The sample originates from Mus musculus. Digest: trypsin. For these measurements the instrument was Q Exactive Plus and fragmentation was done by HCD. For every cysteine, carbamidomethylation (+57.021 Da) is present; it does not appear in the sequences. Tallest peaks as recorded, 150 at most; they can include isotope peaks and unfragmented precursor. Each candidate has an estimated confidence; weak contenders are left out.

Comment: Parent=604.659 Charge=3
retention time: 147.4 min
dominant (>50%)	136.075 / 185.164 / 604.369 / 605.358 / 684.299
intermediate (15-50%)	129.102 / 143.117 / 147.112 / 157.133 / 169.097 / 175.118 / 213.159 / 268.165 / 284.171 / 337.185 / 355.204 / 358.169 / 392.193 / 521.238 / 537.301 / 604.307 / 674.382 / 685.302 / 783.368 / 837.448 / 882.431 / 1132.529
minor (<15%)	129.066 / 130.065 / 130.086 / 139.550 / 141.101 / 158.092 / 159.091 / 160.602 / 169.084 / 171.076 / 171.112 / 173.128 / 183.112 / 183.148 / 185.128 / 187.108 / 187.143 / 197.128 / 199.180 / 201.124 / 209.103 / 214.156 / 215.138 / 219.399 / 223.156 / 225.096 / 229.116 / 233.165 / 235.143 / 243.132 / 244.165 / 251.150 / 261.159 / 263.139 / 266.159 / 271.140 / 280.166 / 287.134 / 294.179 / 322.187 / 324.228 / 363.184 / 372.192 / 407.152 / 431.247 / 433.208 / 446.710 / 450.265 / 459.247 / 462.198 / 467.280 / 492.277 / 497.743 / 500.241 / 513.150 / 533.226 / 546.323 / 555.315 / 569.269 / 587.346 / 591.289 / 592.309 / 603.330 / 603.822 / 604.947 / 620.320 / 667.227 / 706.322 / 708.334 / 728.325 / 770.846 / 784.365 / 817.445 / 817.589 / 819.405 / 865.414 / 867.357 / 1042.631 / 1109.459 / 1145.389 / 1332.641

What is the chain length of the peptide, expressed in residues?
The peptide is 16 residues long.

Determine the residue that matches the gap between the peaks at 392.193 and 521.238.
Gap: 129.045 | Match: glutamate (E) | Residue mass: 129.043

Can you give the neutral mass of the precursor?
The value is 1810.955 Da, the product of (m/z − 1.00728) and 3.

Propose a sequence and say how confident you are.
VIPAVSISYVVYENMK
Probability correct: 99%

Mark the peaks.
129.102  y1-H2O
130.086  y1-NH3
136.075  imm. Y
147.112  y1
185.164  a2
213.159  b2
268.165  internal-PAV
392.193  y3
407.152  internal-YEN
433.208  y7-NH3^2+
521.238  y4
555.315  internal-PAVSIS
684.299  y5
685.302  y5 iso1
783.368  y6
784.365  y6 iso1
865.414  y7-NH3
882.431  y7
1132.529  y9
1332.641  y11

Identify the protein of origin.
Mitochondrial adenyl nucleotide antiporter SLC25A23 (Slc25a23, Q6GQS1), residues 444 to 459.

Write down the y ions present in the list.
y1, y3, y4, y5, y6, y7, y9 and y11.

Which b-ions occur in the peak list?
b2.

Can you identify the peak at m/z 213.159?
m/z 213.159 = b2; the first 2 residues (VI), charge 1+.